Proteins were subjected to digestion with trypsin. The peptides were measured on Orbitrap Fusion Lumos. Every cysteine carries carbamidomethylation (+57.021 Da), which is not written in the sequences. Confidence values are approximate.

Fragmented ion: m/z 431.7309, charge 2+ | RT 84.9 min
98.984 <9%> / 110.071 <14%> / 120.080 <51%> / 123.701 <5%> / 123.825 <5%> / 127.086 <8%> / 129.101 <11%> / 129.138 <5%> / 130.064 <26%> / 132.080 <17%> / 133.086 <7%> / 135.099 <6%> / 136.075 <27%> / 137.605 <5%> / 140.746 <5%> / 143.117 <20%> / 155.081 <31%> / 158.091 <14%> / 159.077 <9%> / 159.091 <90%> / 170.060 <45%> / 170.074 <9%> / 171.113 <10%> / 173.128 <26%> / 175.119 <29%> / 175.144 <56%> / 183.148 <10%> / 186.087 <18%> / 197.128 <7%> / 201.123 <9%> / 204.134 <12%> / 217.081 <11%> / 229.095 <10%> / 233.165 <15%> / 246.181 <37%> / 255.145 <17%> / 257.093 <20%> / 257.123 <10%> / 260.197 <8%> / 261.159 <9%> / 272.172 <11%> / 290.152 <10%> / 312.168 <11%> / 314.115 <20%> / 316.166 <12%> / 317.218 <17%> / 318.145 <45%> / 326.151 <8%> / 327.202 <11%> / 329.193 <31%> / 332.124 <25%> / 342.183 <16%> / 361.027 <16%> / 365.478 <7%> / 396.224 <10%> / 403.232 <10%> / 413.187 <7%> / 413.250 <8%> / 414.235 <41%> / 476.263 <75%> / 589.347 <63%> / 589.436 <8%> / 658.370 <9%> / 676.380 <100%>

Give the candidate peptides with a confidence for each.
WSLFGPR
Confidence: secure

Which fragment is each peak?
m/z 120.080: F immonium
m/z 158.091: y1-NH3+
m/z 159.091: W immonium
m/z 175.119: y1+
m/z 255.145: y2-NH3+
m/z 272.172: y2+
m/z 312.168: y3-NH3+
m/z 329.193: y3+
m/z 476.263: y4+
m/z 589.347: y5+
m/z 658.370: y6-H2O+
m/z 676.380: y6+